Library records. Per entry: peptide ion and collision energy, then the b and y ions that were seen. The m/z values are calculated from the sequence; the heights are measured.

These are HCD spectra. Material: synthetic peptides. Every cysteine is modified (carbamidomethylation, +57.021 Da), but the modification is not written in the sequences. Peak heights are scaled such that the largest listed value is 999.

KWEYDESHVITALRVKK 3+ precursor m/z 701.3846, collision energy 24
147.113 | 140 [y1]; 275.208 | 30 [y2]; 315.182 | 70 [b2]; 444.224 | 40 [b3]; 464.819 | 30 [y8++]; 514.353 | 50 [y9++];
530.377 | 20 [y4]; 538.228 | 390 [b8++]; 582.882 | 30 [y10++]; 587.762 | 440 [b9++]; 626.398 | 120 [y11++]; 643.461 | 60 [y5];
644.304 | 210 [b10++]; 690.920 | 120 [y12++]; 694.828 | 100 [b11++]; 714.498 | 80 [y6]; 722.314 | 60 [b5]; 730.346 | 40 [b12++];
748.433 | 60 [y13++]; 815.546 | 230 [y7]; 829.965 | 190 [y14++]; 851.357 | 30 [b6]; 864.939 | 30 [b14++]; 894.486 | 490 [y15++];
914.473 | 110 [b15++]; 928.630 | 270 [y8]; 938.389 | 50 [b7]; 978.521 | 270 [b16++]; 987.526 | 999 [y16++]; 1027.699 | 50 [y9];
1075.448 | 40 [b8]

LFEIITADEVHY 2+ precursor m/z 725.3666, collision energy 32
261.160 | 809 [b2]; 319.140 | 859 [y2]; 390.202 | 999 [b3]; 418.208 | 140 [y3]; 503.286 | 210 [b4]; 547.251 | 100 [y4];
616.370 | 10 [b5]; 662.278 | 150 [y5]; 733.315 | 220 [y6]; 834.363 | 669 [y7]; 947.447 | 559 [y8]; 1060.531 | 240 [y9];
1189.573 | 170 [y10]; 1336.642 | 20 [y11]

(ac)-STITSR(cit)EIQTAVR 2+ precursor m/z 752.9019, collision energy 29
175.119 | 290 [y1]; 231.098 | 150 [b2]; 274.187 | 200 [y2]; 344.182 | 519 [b3]; 445.229 | 509 [b4]; 446.272 | 270 [y4];
574.331 | 260 [y5]; 687.415 | 200 [y6]; 816.457 | 699 [y7]; 973.543 | 210 [y8]; 1060.575 | 589 [y9]; 1161.622 | 999 [y10]

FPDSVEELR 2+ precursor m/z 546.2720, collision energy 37
175.119 | 150 [y1]; 245.128 | 60 [b2]; 288.203 | 290 [y2]; 360.155 | 30 [b3]; 417.246 | 120 [y3]; 447.187 | 10 [b4];
472.738 | 310 [y8++]; 546.288 | 320 [y4]; 645.357 | 180 [y5]; 732.389 | 729 [y6]; 847.416 | 999 [y7]; 944.468 | 280 [y8]

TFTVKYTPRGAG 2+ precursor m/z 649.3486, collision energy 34
249.123 | 470 [b2]; 350.171 | 350 [b3]; 360.199 | 20 [y4]; 425.233 | 210 [y8++]; 449.239 | 20 [b4]; 457.252 | 190 [y5];
474.767 | 50 [y9++]; 525.291 | 170 [y10++]; 558.299 | 310 [y6]; 598.825 | 60 [y11++]; 721.363 | 999 [y7]; 740.398 | 40 [b6];
849.458 | 849 [y8]; 948.526 | 290 [y9]; 1049.574 | 320 [y10]

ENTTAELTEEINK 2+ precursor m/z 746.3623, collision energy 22
147.113 | 111 [y1]; 244.093 | 250 [b2]; 261.156 | 278 [y2]; 345.140 | 139 [b3]; 374.240 | 139 [y3]; 446.188 | 55 [b4];
503.282 | 222 [y4]; 517.225 | 111 [b5]; 624.820 | 55 [y11++]; 632.325 | 305 [y5]; 646.268 | 83 [b6]; 733.373 | 721 [y6];
759.352 | 55 [b7]; 846.457 | 694 [y7]; 860.400 | 55 [b8]; 975.499 | 999 [y8]; 989.442 | 55 [b9]; 1046.536 | 749 [y9];
1118.485 | 83 [b10]; 1147.584 | 472 [y10]; 1231.569 | 55 [b11]; 1248.632 | 361 [y11]

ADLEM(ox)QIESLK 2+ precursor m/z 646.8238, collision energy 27
147.113 | 270 [y1]; 187.071 | 150 [b2]; 260.197 | 120 [y2]; 300.155 | 290 [b3]; 347.229 | 470 [y3]; 429.198 | 170 [b4];
432.728 | 120 [y7++]; 476.271 | 490 [y4]; 497.250 | 150 [y8++]; 553.792 | 779 [y9++]; 576.233 | 100 [b5]; 589.356 | 260 [y5];
611.305 | 130 [y10++]; 704.292 | 120 [b6]; 717.414 | 370 [y6]; 817.376 | 120 [b7]; 864.450 | 999 [y7]; 946.419 | 90 [b8];
993.492 | 709 [y8]; 1106.576 | 180 [y9]; 1221.603 | 30 [y10]

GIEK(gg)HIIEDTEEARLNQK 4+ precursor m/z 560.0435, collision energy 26
147.113 | 60 [y1]; 171.113 | 180 [b2]; 300.155 | 20 [b3]; 340.180 | 40 [b5++]; 365.222 | 160 [y6++]; 396.722 | 80 [b6++];
429.743 | 30 [y7++]; 453.264 | 60 [b7++]; 482.579 | 20 [y12+++]; 494.265 | 30 [y8++]; 517.785 | 60 [b8++]; 520.274 | 20 [y13+++];
542.293 | 20 [b4]; 544.788 | 130 [y9++]; 565.960 | 60 [y14+++]; 602.302 | 180 [y10++]; 646.673 | 310 [y15+++]; 666.823 | 539 [y11++];
679.352 | 110 [b5]; 689.687 | 999 [y16+++]; 690.344 | 659 [b11++]; 723.365 | 400 [y12++]; 727.382 | 90 [y17+++]; 779.907 | 80 [y13++];
792.436 | 60 [b6]; 848.437 | 100 [y14++]; 987.522 | 20 [y8]

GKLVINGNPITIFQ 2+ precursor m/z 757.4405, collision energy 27
147.076 | 539 [y1]; 186.124 | 30 [b2]; 294.145 | 999 [y2]; 299.208 | 20 [b3]; 398.276 | 90 [b4]; 407.229 | 50 [y3];
447.264 | 30 [b9++]; 503.806 | 20 [b10++]; 508.277 | 80 [y4]; 511.360 | 100 [b5]; 554.330 | 120 [b11++]; 610.872 | 40 [b12++];
625.403 | 40 [b6]; 682.425 | 20 [b7]; 684.406 | 40 [b13++]; 718.413 | 110 [y6]; 728.930 | 20 [y13++]; 796.468 | 140 [b8];
1003.521 | 20 [y9]; 1006.604 | 160 [b10]; 1107.652 | 190 [b11]; 1116.605 | 20 [y10]; 1220.736 | 490 [b12]; 1367.805 | 190 [b13]